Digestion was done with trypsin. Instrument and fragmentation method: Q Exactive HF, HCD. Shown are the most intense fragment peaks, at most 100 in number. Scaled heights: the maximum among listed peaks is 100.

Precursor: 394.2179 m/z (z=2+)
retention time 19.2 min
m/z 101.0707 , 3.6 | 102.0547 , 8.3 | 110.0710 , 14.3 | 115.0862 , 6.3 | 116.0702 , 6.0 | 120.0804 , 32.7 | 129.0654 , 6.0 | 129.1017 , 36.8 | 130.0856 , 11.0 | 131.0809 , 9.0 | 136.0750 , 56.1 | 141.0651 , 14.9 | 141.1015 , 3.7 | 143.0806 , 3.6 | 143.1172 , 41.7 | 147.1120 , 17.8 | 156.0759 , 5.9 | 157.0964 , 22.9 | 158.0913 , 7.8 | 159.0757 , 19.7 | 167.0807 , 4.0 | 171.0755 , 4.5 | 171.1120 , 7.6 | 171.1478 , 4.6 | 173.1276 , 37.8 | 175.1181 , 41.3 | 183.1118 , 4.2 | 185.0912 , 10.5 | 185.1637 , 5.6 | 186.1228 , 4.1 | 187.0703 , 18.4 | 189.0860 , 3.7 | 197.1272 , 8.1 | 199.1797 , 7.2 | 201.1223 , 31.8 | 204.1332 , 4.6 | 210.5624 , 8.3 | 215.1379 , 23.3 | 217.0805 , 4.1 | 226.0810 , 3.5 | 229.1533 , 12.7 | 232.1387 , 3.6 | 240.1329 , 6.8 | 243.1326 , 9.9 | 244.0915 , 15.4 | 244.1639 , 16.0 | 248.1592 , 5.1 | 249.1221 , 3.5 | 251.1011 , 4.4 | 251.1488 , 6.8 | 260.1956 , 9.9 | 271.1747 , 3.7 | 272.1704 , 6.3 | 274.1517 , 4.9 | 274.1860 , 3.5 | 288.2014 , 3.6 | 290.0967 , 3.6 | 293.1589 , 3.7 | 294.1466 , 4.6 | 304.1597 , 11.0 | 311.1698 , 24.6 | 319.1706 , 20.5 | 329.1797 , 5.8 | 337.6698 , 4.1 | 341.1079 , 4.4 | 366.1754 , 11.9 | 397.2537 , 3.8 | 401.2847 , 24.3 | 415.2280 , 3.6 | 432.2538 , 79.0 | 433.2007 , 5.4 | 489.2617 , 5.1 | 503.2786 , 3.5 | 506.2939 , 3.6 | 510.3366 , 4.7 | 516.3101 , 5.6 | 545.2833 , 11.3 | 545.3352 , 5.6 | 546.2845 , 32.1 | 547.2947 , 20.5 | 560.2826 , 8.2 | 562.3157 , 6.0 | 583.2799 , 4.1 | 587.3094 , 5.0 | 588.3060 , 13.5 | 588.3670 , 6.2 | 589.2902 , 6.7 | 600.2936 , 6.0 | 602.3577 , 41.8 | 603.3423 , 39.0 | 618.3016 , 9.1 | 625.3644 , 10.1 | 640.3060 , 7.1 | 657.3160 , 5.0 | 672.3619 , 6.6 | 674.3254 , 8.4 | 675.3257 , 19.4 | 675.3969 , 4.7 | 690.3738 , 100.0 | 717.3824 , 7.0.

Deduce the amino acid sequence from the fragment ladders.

Precursor neutral mass is 786.421 Da (m/z 394.2179, charge state 2+).

The y series is read from the C-terminus and starts from water plus a proton (19.018):
y1 175.1181: +156.1003 = R
y2 288.2014: +113.0833 = L/I
y3 401.2847: +113.0833 = L/I
y4 516.3101: +115.0254 = D
y5 603.3423: +87.0322 = S
y6 690.3738: +87.0315 = S
Gap between the last y ion and the whole peptide (MH+): 97.05 = P

The matching peptide is PSSDLLR; 786.424 Da is its calculated mass. The masses do not tell L from I, so that choice is not read from the ladders.

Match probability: 99%
Peak annotations:
y1 +R	175.1181
y2 +L	288.2014
y3 +L	401.2847
y4 +D	516.3101
y5 +S	603.3423
y6 +S	690.3738
b2 +PS	185.0912
y1-NH3	158.0913
y2-NH3	271.1747
y6-H2O	672.3619
b2-H2O	167.0807
a2	157.0964
int(SSD)	290.0967